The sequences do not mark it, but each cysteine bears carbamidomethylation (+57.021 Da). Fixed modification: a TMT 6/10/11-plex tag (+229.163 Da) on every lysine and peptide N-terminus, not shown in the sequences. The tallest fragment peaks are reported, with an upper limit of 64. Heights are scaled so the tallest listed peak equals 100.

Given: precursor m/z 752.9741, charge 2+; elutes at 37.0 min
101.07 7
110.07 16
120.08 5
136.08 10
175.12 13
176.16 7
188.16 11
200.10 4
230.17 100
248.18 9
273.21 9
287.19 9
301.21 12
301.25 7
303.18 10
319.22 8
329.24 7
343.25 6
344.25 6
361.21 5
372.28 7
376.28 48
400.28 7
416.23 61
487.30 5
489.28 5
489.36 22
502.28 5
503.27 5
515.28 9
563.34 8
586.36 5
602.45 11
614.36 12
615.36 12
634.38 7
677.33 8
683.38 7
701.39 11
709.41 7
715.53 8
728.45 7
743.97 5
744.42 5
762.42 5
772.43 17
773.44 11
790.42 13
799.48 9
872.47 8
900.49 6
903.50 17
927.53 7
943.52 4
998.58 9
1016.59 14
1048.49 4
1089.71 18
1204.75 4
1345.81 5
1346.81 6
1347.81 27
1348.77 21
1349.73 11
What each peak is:
376.28,y1
489.36,y2
602.45,y3
715.53,y4
1089.71,y8
1204.75,y9
301.21,b1
416.23,b2
503.27,b3
677.33,b5
790.42,b6
903.50,b7
1016.59,b8
998.58,b8-H2O
273.21,a1
762.42,a6
743.97,precursor-H2O++
230.17,intact tag
Plausible peptides:
  ADSSSILIIK, probability 0.99
PTMs: only the fixed ones; Molecular formula: C62[13C]8H123N13[15N]2O20; Calculated monoisotopic mass: 1503.9278 Da; Bonds covered: 8 of 9; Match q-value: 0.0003

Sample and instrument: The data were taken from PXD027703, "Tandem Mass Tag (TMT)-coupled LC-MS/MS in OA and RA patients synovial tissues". Source species: Homo sapiens. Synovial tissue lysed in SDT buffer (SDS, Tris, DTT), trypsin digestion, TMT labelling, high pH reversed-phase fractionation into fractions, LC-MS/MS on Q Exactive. Sample conditions: run type: fraction series; material: synovial tissue; mixed groups: rheumatoid arthritis pools and osteoarthritis pools; extract: high pH reversed-phase peptide fraction. For digestion, trypsin was used. MS instrument: Q Exactive | fragmentation: HCD.